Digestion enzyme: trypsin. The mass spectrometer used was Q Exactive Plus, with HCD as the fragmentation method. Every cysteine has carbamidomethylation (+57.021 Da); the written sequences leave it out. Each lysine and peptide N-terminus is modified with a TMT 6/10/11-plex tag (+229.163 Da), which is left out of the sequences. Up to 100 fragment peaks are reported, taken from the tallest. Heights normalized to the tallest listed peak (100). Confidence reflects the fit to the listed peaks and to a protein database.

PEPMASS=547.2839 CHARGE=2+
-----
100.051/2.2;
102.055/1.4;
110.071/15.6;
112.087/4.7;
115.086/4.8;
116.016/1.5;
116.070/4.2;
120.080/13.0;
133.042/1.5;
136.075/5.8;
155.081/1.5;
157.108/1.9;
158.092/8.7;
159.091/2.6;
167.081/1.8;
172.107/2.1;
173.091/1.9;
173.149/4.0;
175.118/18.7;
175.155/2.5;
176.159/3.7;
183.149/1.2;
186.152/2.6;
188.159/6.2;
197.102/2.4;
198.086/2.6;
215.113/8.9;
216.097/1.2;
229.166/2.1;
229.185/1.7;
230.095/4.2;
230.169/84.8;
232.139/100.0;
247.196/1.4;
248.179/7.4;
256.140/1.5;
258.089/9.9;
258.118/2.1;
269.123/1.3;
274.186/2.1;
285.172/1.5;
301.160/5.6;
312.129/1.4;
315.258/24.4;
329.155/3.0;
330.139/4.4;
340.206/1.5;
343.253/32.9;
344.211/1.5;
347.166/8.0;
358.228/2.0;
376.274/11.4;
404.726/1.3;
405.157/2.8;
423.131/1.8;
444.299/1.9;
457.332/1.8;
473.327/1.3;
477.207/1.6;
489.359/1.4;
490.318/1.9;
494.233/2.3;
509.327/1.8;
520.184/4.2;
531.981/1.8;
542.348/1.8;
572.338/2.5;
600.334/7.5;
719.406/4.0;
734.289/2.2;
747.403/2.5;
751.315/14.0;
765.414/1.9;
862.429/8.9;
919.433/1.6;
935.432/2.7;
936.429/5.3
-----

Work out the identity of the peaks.
232.139 y2
230.169 tag ion
343.253 b1
315.258 a1
175.118 y1
751.315 y6
120.080 imm(F)
258.089 internal PC
862.429 b5
215.113 y2-NH3
158.092 y1-NH3
347.166 y3
600.334 b3
112.087 imm(R-NH3)
330.139 y3-NH3
520.184 internal PCFN[+0.9840]
230.095 internal PC-CO
719.406 a4
329.155 y3-H2O
405.157 internal PCF
572.338 a3
747.403 b4
494.233 y4
734.289 y6-NH3
157.108 y1-H2O
423.131 internal CFN[+0.9840]
477.207 y4-NH3
133.042 imm(C(cam))

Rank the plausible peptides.
LPCFN[+0.9840]GR
How sure: 0.99

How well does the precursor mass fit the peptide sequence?
The m/z calculates to 547.2867, so the error is -5.2 ppm.

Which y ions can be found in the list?
y1, y2, y3, y4 and y6.

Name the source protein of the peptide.
Segment polarity protein dishevelled homolog DVL-2 (Dvl2, Q60838), residues 78 to 84 (shared; other genes: 2).

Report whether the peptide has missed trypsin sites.
There are none.